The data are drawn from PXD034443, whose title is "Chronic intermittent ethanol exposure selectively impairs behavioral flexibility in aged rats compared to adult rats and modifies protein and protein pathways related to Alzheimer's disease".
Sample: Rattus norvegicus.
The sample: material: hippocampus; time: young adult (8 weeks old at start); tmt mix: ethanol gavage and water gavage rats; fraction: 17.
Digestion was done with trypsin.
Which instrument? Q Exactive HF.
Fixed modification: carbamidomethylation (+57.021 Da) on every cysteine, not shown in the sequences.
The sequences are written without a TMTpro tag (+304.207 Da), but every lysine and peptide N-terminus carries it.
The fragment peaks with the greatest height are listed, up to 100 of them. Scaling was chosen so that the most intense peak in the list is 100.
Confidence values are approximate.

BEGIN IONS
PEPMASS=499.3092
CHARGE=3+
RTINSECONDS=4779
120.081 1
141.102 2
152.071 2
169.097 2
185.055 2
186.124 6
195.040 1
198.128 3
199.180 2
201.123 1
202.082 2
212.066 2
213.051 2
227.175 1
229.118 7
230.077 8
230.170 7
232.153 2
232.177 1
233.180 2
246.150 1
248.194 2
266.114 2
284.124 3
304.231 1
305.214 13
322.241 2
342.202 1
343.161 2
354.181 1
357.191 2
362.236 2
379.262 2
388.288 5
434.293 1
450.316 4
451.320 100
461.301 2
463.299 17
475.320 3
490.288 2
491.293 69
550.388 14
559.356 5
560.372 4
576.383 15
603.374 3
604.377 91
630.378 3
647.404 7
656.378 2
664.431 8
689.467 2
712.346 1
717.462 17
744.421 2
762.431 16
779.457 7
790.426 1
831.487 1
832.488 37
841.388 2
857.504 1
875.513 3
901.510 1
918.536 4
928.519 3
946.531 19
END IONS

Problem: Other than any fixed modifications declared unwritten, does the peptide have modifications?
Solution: No, none.

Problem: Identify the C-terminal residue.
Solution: Residue: lysine (K).

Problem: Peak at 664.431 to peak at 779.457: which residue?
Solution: The peaks are 115.026 apart, matching aspartate (D) with residue mass 115.027.

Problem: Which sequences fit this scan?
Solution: WLLDNVK
Est. probability: 99%

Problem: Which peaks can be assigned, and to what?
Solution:
199.180: int LL-CO
201.123: int LD-CO
202.082: int DN-CO
227.175: int LL
229.118: int LD
230.077: int DN
305.214: tag ion
342.202: int LLD
343.161: int LDN
434.293: y1-NH3
451.320: y1
463.299: a1
491.293: b1
550.388: y2
576.383: a2
604.377: b2
647.404: y3-NH3
664.431: y3
689.467: a3
717.462: b3
762.431: y4-NH3
779.457: y4
832.488: b4
875.513: y5-NH3
918.536: a5
928.519: b5-H2O
946.531: b5

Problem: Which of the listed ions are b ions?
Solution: b1, b2, b3, b4 and b5.

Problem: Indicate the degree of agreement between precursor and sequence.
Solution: That is an error of +0.2 ppm, since the calculated m/z is 499.3091.